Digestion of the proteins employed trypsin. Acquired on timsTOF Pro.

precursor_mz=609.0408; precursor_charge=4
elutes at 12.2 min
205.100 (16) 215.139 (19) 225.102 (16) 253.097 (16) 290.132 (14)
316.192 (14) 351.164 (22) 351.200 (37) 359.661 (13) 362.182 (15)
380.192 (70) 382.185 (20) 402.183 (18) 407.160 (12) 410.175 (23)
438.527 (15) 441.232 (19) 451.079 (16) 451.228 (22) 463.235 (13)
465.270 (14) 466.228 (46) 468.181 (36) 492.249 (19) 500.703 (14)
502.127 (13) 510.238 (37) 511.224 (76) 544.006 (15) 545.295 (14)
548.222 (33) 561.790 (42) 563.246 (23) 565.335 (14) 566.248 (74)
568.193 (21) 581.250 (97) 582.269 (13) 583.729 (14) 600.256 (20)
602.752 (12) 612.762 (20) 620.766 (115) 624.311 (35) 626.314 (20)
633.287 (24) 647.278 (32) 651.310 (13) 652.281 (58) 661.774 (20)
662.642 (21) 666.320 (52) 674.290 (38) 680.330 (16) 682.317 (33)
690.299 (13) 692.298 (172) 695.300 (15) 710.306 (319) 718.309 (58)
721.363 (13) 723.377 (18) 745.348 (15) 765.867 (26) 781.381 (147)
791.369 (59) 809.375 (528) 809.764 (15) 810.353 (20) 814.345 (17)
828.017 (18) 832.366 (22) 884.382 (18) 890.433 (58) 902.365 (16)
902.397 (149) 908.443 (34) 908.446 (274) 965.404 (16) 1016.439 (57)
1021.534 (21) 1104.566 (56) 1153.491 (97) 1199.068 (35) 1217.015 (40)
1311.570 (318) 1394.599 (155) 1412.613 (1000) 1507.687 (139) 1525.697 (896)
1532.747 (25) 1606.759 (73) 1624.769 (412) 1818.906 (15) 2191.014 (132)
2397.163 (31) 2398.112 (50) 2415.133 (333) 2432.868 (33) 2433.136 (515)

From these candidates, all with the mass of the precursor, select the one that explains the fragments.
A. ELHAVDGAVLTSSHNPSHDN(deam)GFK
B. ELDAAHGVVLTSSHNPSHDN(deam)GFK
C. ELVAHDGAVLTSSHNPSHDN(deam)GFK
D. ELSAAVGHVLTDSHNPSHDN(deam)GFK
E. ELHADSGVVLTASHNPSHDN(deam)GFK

E, that is, ELHADSGVVLTASHNPSHDN(deam)GFK.

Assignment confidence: 0.98
Fragment annotation:
215.139	a2
225.102	y4-NH3++
351.200	y3
359.661	y6++
362.182	b3-H2O
380.192	b3
410.175	ASHN internal
451.228	b4
466.228	y4
561.790	b11++
563.246	y5-H2O
566.248	b5
581.250	y5
620.766	y11++
647.278	y12-H2O++
682.317	a7
692.298	b7-H2O
710.306	b7
718.309	y6
781.381	a8
791.369	b8-H2O
809.375	b8
884.382	y8-H2O
890.433	b9-H2O
902.397	y8
908.446	b9
1016.439	y9
1021.534	b10
1104.566	b11-H2O
1153.491	y10
1311.570	y12
1394.599	y13-H2O
1412.613	y13
1507.687	y14-H2O
1525.697	y14
1606.759	y15-H2O
1624.769	y15
2191.014	y21
2433.136	precursor